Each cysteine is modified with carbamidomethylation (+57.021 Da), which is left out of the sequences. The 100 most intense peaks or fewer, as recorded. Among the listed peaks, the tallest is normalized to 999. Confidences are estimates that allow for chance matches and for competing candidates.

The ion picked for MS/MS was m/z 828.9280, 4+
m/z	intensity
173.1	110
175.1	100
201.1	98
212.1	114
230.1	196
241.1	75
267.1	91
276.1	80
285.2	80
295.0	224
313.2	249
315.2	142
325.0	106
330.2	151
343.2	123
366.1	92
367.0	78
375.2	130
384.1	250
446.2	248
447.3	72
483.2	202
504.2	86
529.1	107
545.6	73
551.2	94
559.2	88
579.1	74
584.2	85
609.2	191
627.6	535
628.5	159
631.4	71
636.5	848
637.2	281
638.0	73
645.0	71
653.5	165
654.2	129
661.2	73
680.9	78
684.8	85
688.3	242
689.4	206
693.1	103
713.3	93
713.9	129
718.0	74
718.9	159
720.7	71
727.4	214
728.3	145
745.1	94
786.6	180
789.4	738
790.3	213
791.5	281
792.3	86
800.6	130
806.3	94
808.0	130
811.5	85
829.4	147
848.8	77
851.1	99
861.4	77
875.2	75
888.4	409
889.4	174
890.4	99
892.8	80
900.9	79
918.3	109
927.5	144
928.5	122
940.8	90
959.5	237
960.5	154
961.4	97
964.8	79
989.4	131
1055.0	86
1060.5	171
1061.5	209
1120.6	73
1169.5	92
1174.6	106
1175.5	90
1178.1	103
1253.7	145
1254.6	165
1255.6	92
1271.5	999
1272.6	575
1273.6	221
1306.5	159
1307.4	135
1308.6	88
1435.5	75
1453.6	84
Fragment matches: y1 175.1, y2 276.1, y3 375.2, y4 446.2, y5 559.2, y6 688.3, y7 789.4, y8 888.4, y9 959.5, y10 1060.5, y11 1174.6, y12 1271.5, y12++ 636.5, b6 579.1, b10++ 504.2, b11 1120.6, b13 1306.5, b14 1453.6, b14++ 727.4, b17++ 900.9, b19++ 964.8, y12-NH3 1254.6, b9-H2O 861.4, b10-H2O 989.4, b14-H2O 1435.5, b18-H2O++ 927.5, b25-H2O++ or y12-H2O 1253.7, y4 isotope 447.3, y7 isotope 790.3, y8 isotope 889.4, y9 isotope 960.5, y11 isotope 1175.5, y12-NH3 isotope 1255.6, y12 isotope 1272.6, b13 isotope 1307.4
Best match: ESGSAFKDGQIDAFFVTAGIPNTAVTELAVTR
Match probability: 99%
Mods: none | Intensity explained: 47% | Organism: Filifactor alocis | Measured neutral mass: 3311.683 Da | Stretches of unproven order: E1-F6, K7-Q10, D12-A13, F15-T17, A18-G19

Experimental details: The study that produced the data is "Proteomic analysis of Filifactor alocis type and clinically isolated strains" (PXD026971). The sample derives from Filifactor alocis. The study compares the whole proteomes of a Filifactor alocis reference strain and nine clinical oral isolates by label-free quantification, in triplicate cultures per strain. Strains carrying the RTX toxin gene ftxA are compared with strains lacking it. Experimental condition: material: cells; medium: fastidious anaerobe agar; time: 3 days; extract: tryptic digest (PreOmics iST). Proteins were digested with trypsin. Instrument used: Orbitrap Fusion. Fragmentation used: HCD. MS2 resolution: low (0.5 m/z tolerance).